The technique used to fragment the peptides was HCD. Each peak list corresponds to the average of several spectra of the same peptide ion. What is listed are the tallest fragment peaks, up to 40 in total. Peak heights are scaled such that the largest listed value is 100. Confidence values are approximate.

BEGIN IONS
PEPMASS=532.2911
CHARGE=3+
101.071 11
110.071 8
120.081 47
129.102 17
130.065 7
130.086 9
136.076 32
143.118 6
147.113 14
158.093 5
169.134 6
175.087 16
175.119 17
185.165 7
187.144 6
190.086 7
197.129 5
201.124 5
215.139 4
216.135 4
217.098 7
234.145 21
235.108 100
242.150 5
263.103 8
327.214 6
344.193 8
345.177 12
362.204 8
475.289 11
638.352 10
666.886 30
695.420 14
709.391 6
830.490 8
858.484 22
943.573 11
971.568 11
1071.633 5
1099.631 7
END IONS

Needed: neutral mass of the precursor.
1593.851 Da, found by subtracting 1.00728 from the m/z and multiplying the difference by 3.

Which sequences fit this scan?
1. DFGLRPSLAYLQSK | almost certain, 99%

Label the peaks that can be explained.
101.071 (imm Q); 120.081 (imm F); 129.102 (y1-H2O); 130.086 (y1-NH3); 136.076 (imm Y); 147.113 (y1); 201.124 (int SL); 216.135 (y2-H2O); 234.145 (y2); 235.108 (a2); 242.150 (int LQ); 263.103 (b2); 327.214 (int GLR); 344.193 (y3-H2O); 345.177 (y3-NH3); 362.204 (y3); 475.289 (y4); 638.352 (y5); 666.886 (y12^2+); 709.391 (y6)

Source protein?
Outer membrane porin C (ompC, P06996), residues 289 to 302.

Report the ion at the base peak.
The signal at m/z 235.108 corresponds to a2, namely the first 2 residues (DF), charge 1+, minus CO.

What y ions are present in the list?
y1, y2, y3, y4, y5, y6 and y12.